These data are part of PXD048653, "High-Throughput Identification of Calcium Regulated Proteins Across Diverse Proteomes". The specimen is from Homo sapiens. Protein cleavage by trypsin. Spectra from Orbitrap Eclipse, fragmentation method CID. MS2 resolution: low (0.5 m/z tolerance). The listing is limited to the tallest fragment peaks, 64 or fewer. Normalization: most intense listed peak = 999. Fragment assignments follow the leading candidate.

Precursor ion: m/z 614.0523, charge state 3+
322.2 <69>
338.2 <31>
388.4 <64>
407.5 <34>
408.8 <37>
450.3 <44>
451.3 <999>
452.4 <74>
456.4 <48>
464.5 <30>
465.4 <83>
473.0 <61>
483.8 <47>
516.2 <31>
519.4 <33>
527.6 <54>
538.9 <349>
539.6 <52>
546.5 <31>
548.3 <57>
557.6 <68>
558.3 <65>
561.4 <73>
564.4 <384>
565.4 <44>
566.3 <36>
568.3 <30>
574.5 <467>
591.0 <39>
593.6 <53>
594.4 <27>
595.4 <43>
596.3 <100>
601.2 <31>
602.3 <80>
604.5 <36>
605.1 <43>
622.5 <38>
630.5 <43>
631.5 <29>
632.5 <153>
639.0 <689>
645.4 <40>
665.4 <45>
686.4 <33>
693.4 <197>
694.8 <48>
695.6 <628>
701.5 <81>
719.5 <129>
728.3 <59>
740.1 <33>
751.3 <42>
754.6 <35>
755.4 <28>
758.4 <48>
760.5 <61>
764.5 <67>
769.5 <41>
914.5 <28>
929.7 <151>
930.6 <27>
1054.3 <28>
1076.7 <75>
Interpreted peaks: {"y(1)": 451.3, "y(1) iso1": 452.4, "b(6)^2+": 465.4, "b(2)": 519.4, "b(7)^2+": 538.9, "y(2)-18": 546.5, "y(7)^2+": 561.4, "y(2)": 564.4, "b(8)^2+": 574.5, "y(8)-17^2+ or y(8)-18^2+": 596.3, "a(3)": 604.5, "b(3)": 632.5, "b(9)^2+": 639.0, "y(3)": 693.4, "b(10)^2+": 695.6, "b(4)-18": 701.5, "b(4)": 719.5, "y(4)": 764.5, "b(6)": 929.7, "b(6) iso1": 930.6, "b(7)": 1076.7}
Ranking: {"(tmtpro)-TIISPLFAELK(tmtpro)": 0.99}
Molecular formula: C75[13C]14H148N14[15N]4O22 | Calculated mass: 1839.1367 Da | Precursor error: -0.9 ppm | Bond coverage: 8 of 10 | Protein: Serine/threonine-protein kinase 24 (STK24, Q9Y6E0) | Location: 378-388 | Measured neutral mass: 1839.135 Da | Order not shown by the fragments: T1-I2, P5-L6